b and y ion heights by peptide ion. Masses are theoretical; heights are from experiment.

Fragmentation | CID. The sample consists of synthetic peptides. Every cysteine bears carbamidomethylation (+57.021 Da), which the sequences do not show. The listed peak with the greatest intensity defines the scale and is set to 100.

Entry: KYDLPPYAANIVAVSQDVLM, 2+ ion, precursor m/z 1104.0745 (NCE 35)
1515.821|100% [b(14)],1029.549|80% [b(19)(2+)],973.007|74% [b(18)(2+)],1345.715|66% [b(12)],1246.647|44% [b(11)]
520.277|38% [b(4)],1687.872|37% [y(16)],1416.752|28% [b(13)],923.473|28% [b(17)(2+)],692.328|26% [y(6)]
948.483|25% [b(8)],1019.520|22% [b(9)],862.434|19% [y(8)],961.502|18% [y(9)],877.445|17% [b(7)]
1133.563|9% [b(10)],1602.853|8% [b(15)],714.382|7% [b(6)],791.397|7% [y(7)],1259.666|6% [y(12)]
758.414|6% [b(14)(2+)],1074.586|6% [y(10)],1730.911|5% [b(16)],1188.629|5% [y(11)],1590.820|5% [y(15)]
1330.703|4% [y(13)],865.959|4% [b(16)(2+)],605.296|3% [y(5)],617.329|3% [b(5)],801.930|3% [b(15)(2+)]
1800.956|2% [y(17)],407.193|2% [b(3)],567.285|2% [b(10)(2+)],708.880|2% [b(13)(2+)],1845.938|1% [b(17)]
362.211|1% [y(3)],673.361|1% [b(12)(2+)],477.238|1% [y(4)],1493.767|1% [y(14)],1945.007|1% [b(18)]
1915.983|1% [y(18)]

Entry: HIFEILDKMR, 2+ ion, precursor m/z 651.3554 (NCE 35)
1051.560|100% [y(8)],434.254|35% [y(3)],868.456|29% [b(7)],251.150|28% [b(2)],904.492|13% [y(7)]
662.365|11% [y(5)],640.345|11% [b(5)],582.826|11% [y(9)(2+)],549.281|11% [y(4)],775.449|11% [y(6)]
753.429|6% [b(6)],1164.645|6% [y(9)],526.284|5% [y(8)(2+)],564.299|5% [b(9)(2+)],1127.592|4% [b(9)]
306.159|4% [y(2)],398.219|4% [b(3)],996.551|3% [b(8)],498.779|2% [b(8)(2+)],452.750|2% [y(7)(2+)]
388.228|1% [y(6)(2+)],377.218|1% [b(6)(2+)]

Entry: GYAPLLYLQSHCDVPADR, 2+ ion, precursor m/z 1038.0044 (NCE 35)
1617.773|100% [b(14)],458.236|78% [y(4)],557.304|68% [y(5)],1056.453|66% [y(9)],1297.595|65% [y(11)]
1460.659|64% [y(12)],1518.705|57% [b(13)],1184.511|41% [y(10)],969.421|38% [y(8)],832.362|37% [y(7)]
1900.890|20% [b(17)],787.375|20% [y(13)(2+)],1243.647|20% [b(11)],778.413|16% [b(7)],891.497|15% [b(8)]
615.350|15% [b(6)],1019.556|14% [b(9)],1573.743|14% [y(13)],730.833|13% [y(12)(2+)],672.331|11% [y(6)]
1403.678|9% [b(12)],1106.588|9% [b(10)],502.266|5% [b(5)],1783.880|5% [y(15)],1785.863|2% [b(16)]
649.301|2% [y(11)(2+)],1686.827|2% [y(14)],1714.826|2% [b(15)],361.183|2% [y(3)],843.917|2% [y(14)(2+)]
389.182|1% [b(4)],1009.494|1% [y(17)(2+)],857.917|1% [b(15)(2+)],809.390|1% [b(14)(2+)],592.759|1% [y(10)(2+)]
702.342|1% [b(12)(2+)],950.949|1% [b(17)(2+)],1854.917|1% [y(16)],290.146|1% [y(2)],622.327|1% [b(11)(2+)]
292.129|1% [b(3)]

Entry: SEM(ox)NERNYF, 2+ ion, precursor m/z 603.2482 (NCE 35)
520.709|100% [b(8)(2+)],495.211|17% [y(7)(2+)],877.347|12% [b(7)],1040.410|10% [b(8)],842.379|8% [y(6)]
763.304|8% [b(6)],329.150|7% [y(2)],989.415|7% [y(7)],439.177|5% [b(7)(2+)],728.336|3% [y(5)]
217.082|2% [b(2)],364.117|2% [b(3)],443.193|2% [y(3)],478.160|1% [b(4)],599.294|1% [y(4)]
559.732|1% [y(8)(2+)],421.693|1% [y(6)(2+)],300.150|1% [y(4)(2+)],364.672|1% [y(5)(2+)],607.203|1% [b(5)]
382.156|1% [b(6)(2+)]

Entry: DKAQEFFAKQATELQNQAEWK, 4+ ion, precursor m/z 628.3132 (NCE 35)
747.865|100% [b(13)(2+)],775.373|41% [y(6)],868.436|36% [b(15)(2+)],683.673|33% [b(18)(3+)],804.407|31% [b(14)(2+)]
659.994|27% [b(17)(3+)],536.607|24% [b(14)(3+)],726.687|21% [b(19)(3+)],533.272|20% [y(4)],617.307|19% [b(16)(3+)]
508.762|16% [y(8)(2+)],661.330|15% [y(5)],903.432|14% [y(7)],579.293|14% [b(15)(3+)],333.192|12% [y(2)]
573.283|12% [y(9)(2+)],452.220|10% [y(7)(2+)],462.235|9% [y(3)],1089.527|9% [b(19)(2+)],572.267|8% [b(5)]
756.375|8% [y(19)(3+)],597.301|8% [b(10)(2+)],443.225|8% [b(4)],632.820|8% [b(11)(2+)],719.336|7% [b(6)]
388.190|7% [y(6)(2+)],690.009|6% [y(17)(3+)],925.458|5% [b(16)(2+)],787.402|5% [y(13)(2+)],1016.516|5% [y(8)]
548.950|5% [y(14)(3+)],433.706|4% [b(7)(2+)],244.129|4% [b(2)],525.271|4% [y(13)(3+)],989.487|3% [b(17)(2+)]
866.404|3% [b(7)],455.898|3% [b(12)(3+)],723.355|3% [y(12)(2+)],822.921|3% [y(14)(2+)],937.441|3% [b(8)]
469.224|3% [b(8)(2+)],896.455|2% [y(15)(2+)],315.166|2% [b(3)],355.850|2% [b(9)(3+)],331.169|2% [y(5)(2+)]
398.536|2% [b(10)(3+)],659.325|2% [y(11)(2+)],360.172|1% [b(6)(2+)],1025.005|1% [b(18)(2+)],231.621|1% [y(3)(2+)]
422.216|1% [b(11)(3+)],267.140|1% [y(4)(2+)],222.116|1% [b(4)(2+)],1034.510|1% [y(17)(2+)],1065.536|1% [b(9)]
1246.606|1% [y(10)],1098.540|1% [y(18)(2+)],1145.559|1% [y(9)],1182.566|1% [b(20)(2+)],1193.595|1% [b(10)]
623.807|1% [y(10)(2+)],1134.058|1% [y(19)(2+)],1494.722|1% [b(13)]

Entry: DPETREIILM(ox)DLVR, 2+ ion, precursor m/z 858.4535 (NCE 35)
800.940|100% [y(13)(2+)],687.892|8% [y(11)(2+)],387.271|2% [y(3)],752.414|2% [y(12)(2+)],841.405|2% [b(7)]
1329.635|2% [b(11)],1214.609|1% [b(10)],771.398|1% [b(13)(2+)],728.321|1% [b(6)],762.418|1% [y(6)]
988.586|1% [y(8)],599.278|1% [b(5)],1541.788|1% [b(13)],1117.629|1% [y(9)],665.321|1% [b(11)(2+)]
502.298|1% [y(4)],875.502|1% [y(7)],649.334|1% [y(5)],637.368|1% [y(10)(2+)],443.177|1% [b(4)]
1442.720|1% [b(12)],1067.573|1% [b(9)],1273.730|1% [y(10)],421.206|1% [b(7)(2+)],274.187|1% [y(2)]
534.290|1% [b(9)(2+)],559.318|1% [y(9)(2+)],438.255|1% [y(7)(2+)],954.489|1% [b(8)],342.130|1% [b(3)]
1600.873|1% [y(13)]

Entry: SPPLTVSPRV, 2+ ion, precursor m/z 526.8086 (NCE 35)
868.525|100% [y(8)],434.766|74% [y(8)(2+)],458.272|47% [y(4)],658.388|43% [y(6)],483.293|34% [y(9)(2+)]
557.341|29% [y(5)],595.345|20% [b(6)],395.229|19% [b(4)],185.092|16% [b(2)],496.277|15% [b(5)]
371.240|14% [y(3)],771.472|11% [y(7)],682.377|7% [b(7)],282.145|6% [b(3)],468.269|5% [b(9)(2+)]
274.187|1% [y(2)],779.430|1% [b(8)],329.698|1% [y(6)(2+)],965.578|1% [y(9)],935.531|1% [b(9)]

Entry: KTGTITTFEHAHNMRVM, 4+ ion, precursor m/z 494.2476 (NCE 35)
686.816|100% [y(11)(2+)],636.292|96% [y(10)(2+)],737.340|46% [y(12)(2+)],615.963|34% [y(16)(3+)],562.758|32% [y(9)(2+)]
563.273|32% [y(14)(3+)],424.531|27% [y(10)(3+)],501.303|17% [b(5)],650.311|14% [y(5)],536.268|12% [y(4)]
582.280|11% [y(15)(3+)],602.351|10% [b(6)],719.857|9% [b(13)(2+)],388.219|7% [b(4)],394.189|7% [y(6)(2+)]
662.836|7% [b(12)(2+)],703.398|7% [b(7)],480.241|7% [b(13)(3+)],442.226|6% [b(12)(3+)],405.228|6% [y(3)]
301.679|6% [b(6)(2+)],325.659|6% [y(5)(2+)],498.237|6% [y(8)(2+)],429.707|5% [y(7)(2+)],787.370|4% [y(6)]
594.306|3% [b(11)(2+)],332.494|3% [y(8)(3+)],793.882|3% [y(13)(2+)],529.590|3% [y(13)(3+)],523.921|2% [b(14)(3+)]
249.127|2% [y(2)],844.406|2% [y(14)(2+)],858.407|2% [y(7)],375.508|2% [y(9)(3+)],230.150|2% [b(2)]
203.118|2% [y(3)(2+)],287.171|2% [b(3)],352.203|1% [b(7)(2+)],150.058|1% [y(1)],396.540|1% [b(11)(3+)]
263.128|1% [y(6)(3+)],850.467|1% [b(8)],251.155|1% [b(5)(2+)],785.378|1% [b(14)(2+)],863.428|1% [b(15)(2+)]
979.509|1% [b(9)],995.466|1% [y(8)],1187.605|1% [b(11)],923.440|1% [y(16)(2+)],490.258|1% [b(9)(2+)]
1116.568|1% [b(10)],1271.577|1% [y(10)],1124.509|1% [y(9)],144.089|1% [b(3)(2+)]

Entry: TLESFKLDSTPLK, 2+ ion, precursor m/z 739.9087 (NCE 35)
934.488|100% [b(8)],545.329|97% [y(5)],773.440|79% [y(7)],901.535|63% [y(8)],632.843|62% [y(11)(2+)]
357.250|58% [y(3)],1135.636|49% [y(10)],660.356|46% [y(6)],1264.678|39% [y(11)],1048.604|38% [y(9)]
1122.568|30% [b(10)],568.322|27% [y(10)(2+)],819.461|24% [b(7)],689.385|22% [y(12)(2+)],1332.705|17% [b(12)]
1219.620|15% [b(11)],458.297|14% [y(4)],431.214|11% [b(4)],1021.520|9% [b(9)],578.282|9% [b(5)]
344.182|9% [b(3)],706.377|6% [b(6)],215.139|6% [b(2)],451.271|5% [y(8)(2+)],260.197|3% [y(2)]
610.314|2% [b(11)(2+)],666.856|2% [b(12)(2+)],524.805|2% [y(9)(2+)],511.264|1% [b(9)(2+)],387.224|1% [y(7)(2+)]
410.234|1% [b(7)(2+)],1377.762|1% [y(12)]

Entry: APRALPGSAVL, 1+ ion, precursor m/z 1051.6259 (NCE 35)
883.536|100% [y(9)],920.531|48% [b(10)],543.314|47% [y(6)],509.319|18% [b(5)],821.463|12% [b(9)]
396.235|10% [b(4)],325.198|7% [b(3)],980.589|5% [y(10)],656.398|5% [y(7)],663.394|5% [b(7)]
750.426|3% [b(8)],727.435|3% [y(8)],606.372|1% [b(6)]

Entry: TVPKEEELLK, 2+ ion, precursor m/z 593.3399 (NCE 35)
493.282|100% [y(8)(2+)],985.556|16% [y(8)],760.409|6% [y(6)],201.123|1% [b(2)],444.755|1% [y(7)(2+)]
888.504|1% [y(7)],373.281|1% [y(3)],631.366|1% [y(5)],502.324|1% [y(4)],1039.567|1% [b(9)]
542.816|1% [y(9)(2+)],813.399|1% [b(7)],926.483|1% [b(8)],684.356|1% [b(6)],260.197|1% [y(2)]
555.314|1% [b(5)],520.287|1% [b(9)(2+)],316.187|1% [y(5)(2+)],298.176|1% [b(3)],426.271|1% [b(4)]
278.160|1% [b(5)(2+)],407.203|1% [b(7)(2+)],1084.625|1% [y(9)]

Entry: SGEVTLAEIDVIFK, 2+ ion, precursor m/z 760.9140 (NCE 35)
934.524|100% [y(8)],863.487|56% [y(7)],1148.656|48% [y(10)],1047.609|38% [y(9)],734.445|38% [y(6)]
587.304|26% [b(6)],658.341|22% [b(7)],621.361|21% [y(5)],787.383|20% [b(8)],900.467|19% [b(9)]
506.334|16% [y(4)],1114.563|16% [b(11)],1227.647|15% [b(12)],407.265|13% [y(3)],717.398|13% [y(13)(2+)]
294.181|13% [y(2)],474.219|12% [b(5)],373.172|12% [b(4)],1015.494|11% [b(10)],688.887|10% [y(12)(2+)]
1374.715|8% [b(13)],524.308|7% [y(9)(2+)],1247.725|7% [y(11)],624.366|7% [y(11)(2+)],432.247|4% [y(7)(2+)]
274.103|3% [b(3)],1376.767|1% [y(12)]

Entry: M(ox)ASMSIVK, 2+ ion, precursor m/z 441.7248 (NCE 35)
664.370|100% [y(6)],219.080|41% [b(2)],246.181|28% [y(2)],577.338|24% [y(5)],736.337|17% [b(7)]
735.407|17% [y(7)],147.113|10% [y(1)],306.112|7% [b(3)],359.265|6% [y(3)],446.297|4% [y(4)]
637.268|3% [b(6)],332.689|2% [y(6)(2+)],524.184|1% [b(5)],289.173|1% [y(5)(2+)],368.207|1% [y(7)(2+)]
437.152|1% [b(4)]